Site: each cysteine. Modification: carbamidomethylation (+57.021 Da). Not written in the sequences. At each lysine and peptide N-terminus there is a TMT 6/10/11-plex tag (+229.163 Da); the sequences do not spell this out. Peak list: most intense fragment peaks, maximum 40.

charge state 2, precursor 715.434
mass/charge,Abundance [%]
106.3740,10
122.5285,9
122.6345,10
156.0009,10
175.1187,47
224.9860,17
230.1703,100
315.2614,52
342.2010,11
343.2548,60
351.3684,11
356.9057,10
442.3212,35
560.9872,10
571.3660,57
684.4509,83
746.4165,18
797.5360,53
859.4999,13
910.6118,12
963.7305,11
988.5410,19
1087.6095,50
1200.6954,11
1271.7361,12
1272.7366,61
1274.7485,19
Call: LVELLLNSGSR (99%)
Bonds covered: 7 of 10
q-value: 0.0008
Protein: Leucine-rich repeat serine/threonine-protein kinase 2 (LRRK2, Q5S007)
Species: Homo sapiens
Neutral mass: 1428.853 Da
Order not fixed by the main ion series: N7-S10
Assignments:
mz,ion
230.17,whole tag
684.45,b4
343.25,b1
571.37,b3
797.54,b5
315.26,a1
1087.61,y10
175.12,y1
442.32,b2
988.54,y9
746.42,y7
859.50,y8
910.61,b6
342.20,int VEL

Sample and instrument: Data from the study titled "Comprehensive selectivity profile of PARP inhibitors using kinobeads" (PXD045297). The sample comes from Homo sapiens. Sample conditions: material: lysate mix of HEK293, K-562, HepG2 cells and placenta; method: kinobeads pull-down, TMT labelled. Peptides were produced with trypsin as the protease.